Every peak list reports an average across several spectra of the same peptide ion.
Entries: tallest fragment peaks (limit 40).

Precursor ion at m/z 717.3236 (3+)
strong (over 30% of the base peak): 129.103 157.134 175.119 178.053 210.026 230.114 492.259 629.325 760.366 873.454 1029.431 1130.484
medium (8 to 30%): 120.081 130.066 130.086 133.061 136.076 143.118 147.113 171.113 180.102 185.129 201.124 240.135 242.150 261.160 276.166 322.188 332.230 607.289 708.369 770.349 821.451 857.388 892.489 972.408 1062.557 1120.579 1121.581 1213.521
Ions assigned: b(2)-H2O++ at 120.081; y(1)-H2O+ at 129.103; y(1)-NH3+ at 130.086; immonium Y at 136.076; y(1)+ at 147.113; b(2)-NH3+ at 240.135; y(3)+ at 332.230; y(4)+ at 492.259; y(5)+ at 607.289; b(6)+ at 629.325; b(7)+ at 760.366; y(6)+ at 770.349; y(7)+ at 857.388; b(8)+ at 873.454; y(8)+ at 972.408; y(9)+ at 1029.431; y(10)+ at 1130.484; y(11)-CH4SO+ at 1213.521
Possible sequences:
  KQSVDAMLM[+15.9949]TGDSYDC[+57.0215]GKK, 0.99
Molecular formula: C87H144N24O33S3
Theoretical neutral mass: 2148.9490 Da
Taxon: Escherichia coli
Order taken from the database: K1-A6, G17-K18

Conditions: The sample was prepared from Escherichia coli. Fragmentation type: HCD.